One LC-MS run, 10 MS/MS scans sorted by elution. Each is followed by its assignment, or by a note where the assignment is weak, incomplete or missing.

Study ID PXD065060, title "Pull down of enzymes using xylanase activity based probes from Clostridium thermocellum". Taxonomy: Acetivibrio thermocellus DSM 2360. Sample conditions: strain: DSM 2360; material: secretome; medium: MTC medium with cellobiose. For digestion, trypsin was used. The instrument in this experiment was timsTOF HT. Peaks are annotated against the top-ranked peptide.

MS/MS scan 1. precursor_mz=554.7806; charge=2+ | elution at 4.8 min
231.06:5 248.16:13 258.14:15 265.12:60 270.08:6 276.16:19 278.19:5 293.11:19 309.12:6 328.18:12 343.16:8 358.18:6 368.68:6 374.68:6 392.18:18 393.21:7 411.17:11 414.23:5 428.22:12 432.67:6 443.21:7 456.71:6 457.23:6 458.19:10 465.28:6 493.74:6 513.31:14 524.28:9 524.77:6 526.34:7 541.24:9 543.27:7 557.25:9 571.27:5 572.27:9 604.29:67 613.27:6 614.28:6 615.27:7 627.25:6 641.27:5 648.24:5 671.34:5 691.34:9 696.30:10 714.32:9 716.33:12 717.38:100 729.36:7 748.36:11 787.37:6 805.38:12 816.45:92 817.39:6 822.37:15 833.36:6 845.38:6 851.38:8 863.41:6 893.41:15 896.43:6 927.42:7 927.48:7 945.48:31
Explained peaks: y2 +EK = 276.16, y5 +DNV = 604.29, y6 +I = 717.38, y7 +V = 816.45, y8 +E = 945.48, b2 +YE = 293.11, b3 +V = 392.18, y2-H2O = 258.14, y8-H2O = 927.48, b6-H2O = 716.33, a2 = 265.12, IDN internal = 343.16, DNVE internal = 458.19
Putative peptide: YEVIDNVEK (confidence 99%)
Mods: none
Precursor mass error: +1.7 ppm
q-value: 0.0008
Stretches of unproven order: D5-V7, E8-K9

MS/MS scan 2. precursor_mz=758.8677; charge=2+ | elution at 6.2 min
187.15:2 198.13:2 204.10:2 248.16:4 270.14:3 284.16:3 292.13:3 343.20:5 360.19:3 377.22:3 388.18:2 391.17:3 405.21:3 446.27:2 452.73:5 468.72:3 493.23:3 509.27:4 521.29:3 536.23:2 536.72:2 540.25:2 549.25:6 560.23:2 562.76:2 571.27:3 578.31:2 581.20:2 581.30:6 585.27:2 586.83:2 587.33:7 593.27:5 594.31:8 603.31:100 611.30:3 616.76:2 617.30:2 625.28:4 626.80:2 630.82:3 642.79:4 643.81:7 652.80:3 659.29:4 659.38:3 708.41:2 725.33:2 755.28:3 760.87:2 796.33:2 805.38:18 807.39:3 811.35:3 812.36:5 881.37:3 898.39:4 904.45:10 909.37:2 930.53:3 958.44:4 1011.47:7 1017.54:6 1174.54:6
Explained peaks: y7 = 811.35, y8 +S = 898.39, y9 +L = 1011.47, y10 +Y = 1174.54, b3 +TIQ = 343.20, y8-NH3 = 881.37, y11-H2O++ = 642.79, a2 = 187.15
Putative peptide: TIQYLSSNDFSNK (confidence 90%)
Mods: none
Precursor mass error: +0.2 ppm
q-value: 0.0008
Stretches of unproven order: T1-Q3, S7-K13

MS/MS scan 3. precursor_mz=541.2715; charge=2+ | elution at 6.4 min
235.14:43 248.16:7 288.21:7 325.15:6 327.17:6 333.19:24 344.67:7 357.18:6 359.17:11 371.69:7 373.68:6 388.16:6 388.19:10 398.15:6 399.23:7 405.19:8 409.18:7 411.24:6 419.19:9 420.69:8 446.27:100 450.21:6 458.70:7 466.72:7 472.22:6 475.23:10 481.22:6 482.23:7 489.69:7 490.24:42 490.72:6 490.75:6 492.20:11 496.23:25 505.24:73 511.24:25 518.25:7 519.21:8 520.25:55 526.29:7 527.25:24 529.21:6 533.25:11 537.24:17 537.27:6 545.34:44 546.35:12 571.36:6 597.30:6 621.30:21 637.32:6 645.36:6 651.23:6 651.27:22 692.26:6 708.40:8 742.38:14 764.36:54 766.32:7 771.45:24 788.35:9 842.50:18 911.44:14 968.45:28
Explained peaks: y2 +TK = 248.16, y4 +C[Carbamidomethyl]E = 537.24, y5 +N = 651.27, y6 +L = 764.36, y7 +F = 911.44, y8 +G = 968.45, y6-H2O++ = 373.68
Putative peptide: LGFLNC[Carbamidomethyl]ETK (confidence 90%)
Mods: carbamidomethylation on C6
Precursor mass error: +1.0 ppm
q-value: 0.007
Stretches of unproven order: C6-E7, T8-K9

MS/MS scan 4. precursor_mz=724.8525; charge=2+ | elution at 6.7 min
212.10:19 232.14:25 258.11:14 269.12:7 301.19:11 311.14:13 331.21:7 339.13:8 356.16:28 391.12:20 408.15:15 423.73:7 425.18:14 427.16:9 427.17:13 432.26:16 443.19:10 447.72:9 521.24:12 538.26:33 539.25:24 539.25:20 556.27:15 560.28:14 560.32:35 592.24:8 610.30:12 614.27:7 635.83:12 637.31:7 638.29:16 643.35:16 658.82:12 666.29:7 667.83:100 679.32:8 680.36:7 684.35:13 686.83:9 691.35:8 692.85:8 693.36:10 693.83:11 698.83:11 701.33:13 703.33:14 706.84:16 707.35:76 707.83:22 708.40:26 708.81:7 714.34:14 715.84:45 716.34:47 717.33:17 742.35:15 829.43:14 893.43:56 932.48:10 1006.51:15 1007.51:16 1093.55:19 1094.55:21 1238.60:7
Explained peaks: y2 +GR = 232.14, y3 +V = 331.21, y4 +T = 432.26, y5 +Q = 560.32, y6 +M[Oxidation] = 707.35, y7 +W = 893.43, y8 +L = 1006.51, y9 +S = 1093.55, y12++ +PGS = 667.83, b2 +NP = 212.10, b4 +GS = 356.16, b5 +S = 443.19, b6 +L = 556.27, b7 +W = 742.35, y6-CH4SO = 643.35, y7-CH4SO = 829.43, y11-H2O++ = 610.30, y12-CH4SO++ = 635.83, y12-H2O++ = 658.82, b4-NH3 = 339.13, b5-H2O = 425.18, b6-H2O = 538.26, b6-NH3 = 539.25, p-CH4SO++ = 692.85, p-H2O++ = 715.84, p-NH3++ = 716.34, p-CH4SO++ isotope = 693.36, y8 isotope = 1007.51, y9 isotope = 1094.55
Putative peptide: NPGSSLWM[Oxidation]QTVGR (confidence 99%)
Mods: oxidation on M8
Precursor mass error: +1.8 ppm
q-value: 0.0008
Stretches of unproven order: G3-S4, G12-R13

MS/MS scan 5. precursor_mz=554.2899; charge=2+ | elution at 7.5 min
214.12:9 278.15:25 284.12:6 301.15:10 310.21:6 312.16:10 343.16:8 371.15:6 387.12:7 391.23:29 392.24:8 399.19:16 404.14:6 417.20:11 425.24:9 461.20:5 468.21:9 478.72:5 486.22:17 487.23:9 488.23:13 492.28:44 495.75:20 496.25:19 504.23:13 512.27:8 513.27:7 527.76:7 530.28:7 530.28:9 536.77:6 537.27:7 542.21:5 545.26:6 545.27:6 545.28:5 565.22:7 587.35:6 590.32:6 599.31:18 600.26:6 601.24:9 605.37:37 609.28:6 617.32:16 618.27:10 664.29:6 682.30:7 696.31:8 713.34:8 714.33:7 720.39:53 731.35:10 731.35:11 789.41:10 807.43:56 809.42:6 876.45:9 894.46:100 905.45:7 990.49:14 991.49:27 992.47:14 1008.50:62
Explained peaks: y2 +MK = 278.15, y3 +L = 391.23, y4 +T = 492.28, y5 +L = 605.37, y6 +D = 720.39, y7 +S = 807.43, y8 +S = 894.46, y9 +N = 1008.50, b2 +VN = 214.12, b3 +S = 301.15, y5-H2O = 587.35, y7-H2O = 789.41, y8-H2O = 876.45, y9-H2O = 990.49, y9-H2O++ = 495.75, y9-NH3++ = 496.25, b3-NH3 = 284.12, b4-NH3 = 371.15, p-H2O++ = 545.28, NSSD internal = 404.14, SDLT internal = 417.20
Putative peptide: VNSSDLTLMK (confidence 99%)
Mods: none
Precursor mass error: +1.0 ppm
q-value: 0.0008
Stretches of unproven order: M9-K10

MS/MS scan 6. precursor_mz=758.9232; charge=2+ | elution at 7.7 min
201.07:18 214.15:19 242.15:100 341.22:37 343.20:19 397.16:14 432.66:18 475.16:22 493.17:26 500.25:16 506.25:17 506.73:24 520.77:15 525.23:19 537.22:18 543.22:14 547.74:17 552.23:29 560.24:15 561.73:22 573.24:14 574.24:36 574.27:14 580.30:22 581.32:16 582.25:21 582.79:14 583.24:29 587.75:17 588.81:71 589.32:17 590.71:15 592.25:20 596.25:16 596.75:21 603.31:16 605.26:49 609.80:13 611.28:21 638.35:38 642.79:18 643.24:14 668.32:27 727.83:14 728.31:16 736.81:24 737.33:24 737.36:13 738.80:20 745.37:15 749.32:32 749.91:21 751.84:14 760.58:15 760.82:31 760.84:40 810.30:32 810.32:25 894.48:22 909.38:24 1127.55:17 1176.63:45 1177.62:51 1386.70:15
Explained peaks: y8 = 894.48, y11 +PAN = 1176.63, y11++ = 588.81, y12++ +V = 638.35, b2 +IQ = 242.15, b3 +V = 341.22, y11-NH3++ = 580.30, y13-NH3 = 1386.70, a2 = 214.15, p-H2O++ = 749.91
Putative peptide: IQVPANYTVLEAAK (confidence 60%)

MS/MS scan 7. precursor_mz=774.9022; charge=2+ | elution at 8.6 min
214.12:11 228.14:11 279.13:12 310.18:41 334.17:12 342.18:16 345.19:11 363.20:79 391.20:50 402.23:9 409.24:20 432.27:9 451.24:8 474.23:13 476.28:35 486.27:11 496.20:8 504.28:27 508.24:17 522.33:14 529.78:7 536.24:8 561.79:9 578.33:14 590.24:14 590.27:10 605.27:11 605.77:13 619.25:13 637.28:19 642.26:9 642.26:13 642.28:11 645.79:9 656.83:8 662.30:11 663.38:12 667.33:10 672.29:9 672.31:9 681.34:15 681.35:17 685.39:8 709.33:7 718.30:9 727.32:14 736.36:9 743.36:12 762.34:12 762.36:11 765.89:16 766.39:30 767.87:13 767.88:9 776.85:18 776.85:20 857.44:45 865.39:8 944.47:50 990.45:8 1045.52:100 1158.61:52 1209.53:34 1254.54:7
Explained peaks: y2 +YK = 310.18, y3 +V = 409.24, y4 +L = 522.33, y5 +Y = 685.39, y7 +GD = 857.44, y8 +S = 944.47, y9 +T = 1045.52, y10 +I = 1158.61, b3 +GIG = 228.14, b4 +Y = 391.20, b5 +I = 504.28, y12-NH3++ = 681.34, b5-H2O = 486.27, a4 = 363.20, a5 = 476.28, p-H2O++ = 765.89, p-NH3++ = 766.39, IGY internal = 334.17
Putative peptide: GIGYITSGDYLVYK (confidence 99%)
Mods: none
Precursor mass error: +1.7 ppm
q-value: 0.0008
Stretches of unproven order: G1-G3, G8-D9, Y13-K14

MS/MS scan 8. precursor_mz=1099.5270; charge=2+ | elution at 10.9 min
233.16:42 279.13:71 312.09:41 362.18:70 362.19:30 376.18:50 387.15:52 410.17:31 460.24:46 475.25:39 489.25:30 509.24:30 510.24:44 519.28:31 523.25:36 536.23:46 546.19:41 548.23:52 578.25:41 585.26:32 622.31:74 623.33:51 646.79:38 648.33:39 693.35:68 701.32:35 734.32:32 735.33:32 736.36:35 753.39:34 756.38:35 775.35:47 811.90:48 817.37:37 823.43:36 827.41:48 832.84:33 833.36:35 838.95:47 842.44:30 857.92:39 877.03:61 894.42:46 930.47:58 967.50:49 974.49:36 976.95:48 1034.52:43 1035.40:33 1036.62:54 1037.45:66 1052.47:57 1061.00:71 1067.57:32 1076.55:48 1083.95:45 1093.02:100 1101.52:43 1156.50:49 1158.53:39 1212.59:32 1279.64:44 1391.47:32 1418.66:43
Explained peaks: y4 = 460.24, y6 +FE = 736.36, y12 = 1418.66, b3 +VFD = 362.18, b4 +F = 509.24, b5 +L = 622.31, b6 +A = 693.35, y12-NH3++ = 701.32
Putative peptide: VFDFLASYVDGFTFEANQK (confidence 90%)
Mods: none
Precursor mass error: +1.2 ppm
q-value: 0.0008
Stretches of unproven order: V1-D3, Y8-T13, F14-E15, A16-K19

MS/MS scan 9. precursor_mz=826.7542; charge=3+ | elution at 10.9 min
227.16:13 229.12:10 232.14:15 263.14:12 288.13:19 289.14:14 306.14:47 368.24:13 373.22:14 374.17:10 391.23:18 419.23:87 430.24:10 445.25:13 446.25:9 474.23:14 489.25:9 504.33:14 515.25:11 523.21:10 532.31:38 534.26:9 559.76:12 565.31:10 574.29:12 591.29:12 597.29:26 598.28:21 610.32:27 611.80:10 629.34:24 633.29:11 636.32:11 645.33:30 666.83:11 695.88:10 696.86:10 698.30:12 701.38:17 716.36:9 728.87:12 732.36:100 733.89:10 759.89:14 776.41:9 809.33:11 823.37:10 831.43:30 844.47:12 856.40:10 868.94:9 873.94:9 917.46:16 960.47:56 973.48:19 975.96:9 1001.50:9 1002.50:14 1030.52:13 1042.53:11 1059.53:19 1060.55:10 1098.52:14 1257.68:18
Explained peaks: y2 +GR = 232.14, y4 +NV = 445.25, y5 +E = 574.29, y6 +A = 645.33, y7 +S = 732.36, y8 +V = 831.43, y9 +E = 960.47, y10 +V = 1059.53, y11++ +Y = 611.80, y19++ = 1030.52, b3 +GTF = 306.14, b4 +I = 419.23, b5 +I = 532.31, y10-NH3 = 1042.53, y12-H2O++ = 666.83, b3-H2O = 288.13, b6-H2O = 629.34, a4 = 391.23, ID internal = 229.12, YV internal = 263.14, PDGVIQ internal = 610.32
Putative peptide: GTFIIDPDGVIQYVEVSAENVGR (confidence 99%)
Mods: none
Precursor mass error: -1.2 ppm
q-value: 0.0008
Stretches of unproven order: G1-F3, D6-Q12, N20-V21, G22-R23

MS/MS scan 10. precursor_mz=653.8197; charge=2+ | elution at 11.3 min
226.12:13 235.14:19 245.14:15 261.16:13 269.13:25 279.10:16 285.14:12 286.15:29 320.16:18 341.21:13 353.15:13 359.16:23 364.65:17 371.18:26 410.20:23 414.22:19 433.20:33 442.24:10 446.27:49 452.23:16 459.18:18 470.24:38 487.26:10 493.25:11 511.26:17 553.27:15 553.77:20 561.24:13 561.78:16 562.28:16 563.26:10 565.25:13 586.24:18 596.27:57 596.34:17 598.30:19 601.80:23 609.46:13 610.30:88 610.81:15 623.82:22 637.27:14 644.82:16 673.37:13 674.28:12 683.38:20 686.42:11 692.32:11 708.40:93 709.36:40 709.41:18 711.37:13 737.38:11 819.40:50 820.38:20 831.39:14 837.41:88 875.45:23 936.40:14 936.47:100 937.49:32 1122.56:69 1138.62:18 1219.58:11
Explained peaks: y2 +NK = 261.16, y4 +GD = 433.20, y5 +Y = 596.27, y6 +I = 709.36, y7 +Q = 837.41, y8 +V = 936.47, y9 +W = 1122.56, y9++ = 561.78, y10++ +P = 610.30, b3 +SPW = 371.18, b4 +V = 470.24, b5 +Q = 598.30, b6 +I = 711.37, y3-NH3 = 359.16, y6-NH3 = 692.32, y7-H2O = 819.40, y7-NH3 = 820.38, y7-H2O++ = 410.20, y9-NH3++ = 553.27, y10-NH3++ = 601.80, b4-H2O = 452.23, p-H2O++ = 644.82, WV internal = 286.15, VQI internal = 341.21, WVQ internal = 414.22, PWVQ internal = 511.26
Putative peptide: SPWVQIYGDNK (confidence 99%)
Mods: none
Precursor mass error: -8.0 ppm
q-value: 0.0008
Stretches of unproven order: G8-D9, N10-K11